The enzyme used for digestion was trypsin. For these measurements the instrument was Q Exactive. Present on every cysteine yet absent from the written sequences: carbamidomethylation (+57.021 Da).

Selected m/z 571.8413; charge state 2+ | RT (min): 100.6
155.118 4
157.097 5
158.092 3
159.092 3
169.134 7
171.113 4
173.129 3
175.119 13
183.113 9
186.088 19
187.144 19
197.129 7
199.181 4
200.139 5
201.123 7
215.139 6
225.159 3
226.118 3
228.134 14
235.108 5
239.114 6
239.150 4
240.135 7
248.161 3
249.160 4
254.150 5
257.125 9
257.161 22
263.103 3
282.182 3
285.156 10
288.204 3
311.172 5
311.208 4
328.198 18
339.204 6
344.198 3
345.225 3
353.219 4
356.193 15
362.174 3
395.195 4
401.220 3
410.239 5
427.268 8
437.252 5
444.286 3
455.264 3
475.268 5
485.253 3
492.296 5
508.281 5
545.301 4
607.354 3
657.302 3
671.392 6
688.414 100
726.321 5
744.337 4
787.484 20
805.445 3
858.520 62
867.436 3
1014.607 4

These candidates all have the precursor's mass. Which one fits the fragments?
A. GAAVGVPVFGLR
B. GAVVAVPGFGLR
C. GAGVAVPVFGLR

GAGVAVPVFGLR, candidate C. How many b and y ions match? 9 for A, 6 for B and 12 for C.

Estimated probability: 0.99
Peak assignments:
m/z 175.119: y1
m/z 288.204: y2
m/z 345.225: y3
m/z 492.296: y4
m/z 688.414: y6
m/z 787.484: y7
m/z 858.520: y8
m/z 1014.607: y10
m/z 186.088: b3
m/z 285.156: b4
m/z 356.193: b5
m/z 455.264: b6
m/z 328.198: y3-NH3
m/z 475.268: y4-NH3
m/z 671.392: y6-NH3
m/z 437.252: b6-H2O
m/z 158.092: a3
m/z 257.161: a4
m/z 427.268: a6
m/z 157.097: internal-GV
m/z 169.134: internal-VP-CO
m/z 171.113: internal-VA
m/z 197.129: internal-VP
m/z 228.134: internal-AGV
m/z 344.198: internal-PVF
m/z 401.220: internal-PVFG